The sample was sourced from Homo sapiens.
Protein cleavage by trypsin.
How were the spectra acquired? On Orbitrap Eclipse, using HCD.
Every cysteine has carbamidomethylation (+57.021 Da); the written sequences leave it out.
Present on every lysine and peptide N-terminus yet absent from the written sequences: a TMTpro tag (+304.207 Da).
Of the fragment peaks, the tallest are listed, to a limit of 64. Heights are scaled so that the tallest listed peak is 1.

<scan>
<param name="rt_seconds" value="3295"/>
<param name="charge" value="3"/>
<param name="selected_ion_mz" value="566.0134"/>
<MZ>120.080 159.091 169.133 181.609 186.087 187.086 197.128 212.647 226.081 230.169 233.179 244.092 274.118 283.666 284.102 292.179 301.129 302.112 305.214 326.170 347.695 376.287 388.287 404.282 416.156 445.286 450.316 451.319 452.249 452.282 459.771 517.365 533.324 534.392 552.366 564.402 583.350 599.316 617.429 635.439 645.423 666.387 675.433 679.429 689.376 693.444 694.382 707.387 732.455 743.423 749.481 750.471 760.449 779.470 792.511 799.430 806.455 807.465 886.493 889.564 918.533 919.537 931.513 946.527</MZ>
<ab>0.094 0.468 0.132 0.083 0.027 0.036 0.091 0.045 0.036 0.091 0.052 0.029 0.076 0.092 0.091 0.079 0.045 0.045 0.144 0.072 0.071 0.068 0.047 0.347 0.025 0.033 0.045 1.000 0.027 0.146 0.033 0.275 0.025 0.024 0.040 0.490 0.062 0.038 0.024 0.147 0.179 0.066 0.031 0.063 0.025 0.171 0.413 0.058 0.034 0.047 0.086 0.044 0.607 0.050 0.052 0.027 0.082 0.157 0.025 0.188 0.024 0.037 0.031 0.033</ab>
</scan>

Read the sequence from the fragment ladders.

Taking the precursor at m/z 566.0134 with its charge of 3+, we get a neutral mass of 1695.018 Da.

y ions in order from the C-terminus, measured from water plus a proton (19.018):
y1 451.319: +432.301 = K(+304.21)
y2 564.402: +113.083 = L/I
y3 693.444: +129.042 = E
y4 792.511: +99.067 = V
y5 889.564: +97.053 = P
From the last y ion to the intact peptide (MH+): 806.46 = a gap, not read here

b ions read from the N-terminal end; the starting point is a proton (1.007):
b1 452.282: +451.275 = F with the terminal +304.21
b3 694.382: +242.100 = a mass that would fit N + Q
b4 807.465: +113.083 = L/I

Result: F[242.100 Da]LPVELK, incomplete where a mass is shown. I and L are not distinguished.

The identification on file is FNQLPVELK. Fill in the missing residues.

242.100: NQ, 242.102 by calculation
Calculated mass 1695.022 Da; observed 1695.018 Da.

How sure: 99%
Annotation: {"y(1)+": 451.32, "y(2)+": 564.40, "y(3)+": 693.44, "y(4)+": 792.51, "y(5)+": 889.56, "y(5)++": 445.29, "b(1)+": 452.28, "b(3)+": 694.38, "b(4)+": 807.47, "y(3)-H2O+": 675.43, "a(3)+": 666.39, "a(4)+": 779.47, "PVE internal": 326.17, "imm(F)": 120.08, "intact tag": 305.21}
Probably co-isolated: VLQDWNALK, 3+, precursor 565.67. Ions: b(2)+ 517.37, y(3)+ 635.44, b(3)+ 645.42, y(4)+ 749.48, b(4)+ 760.45, b(5)+ 946.53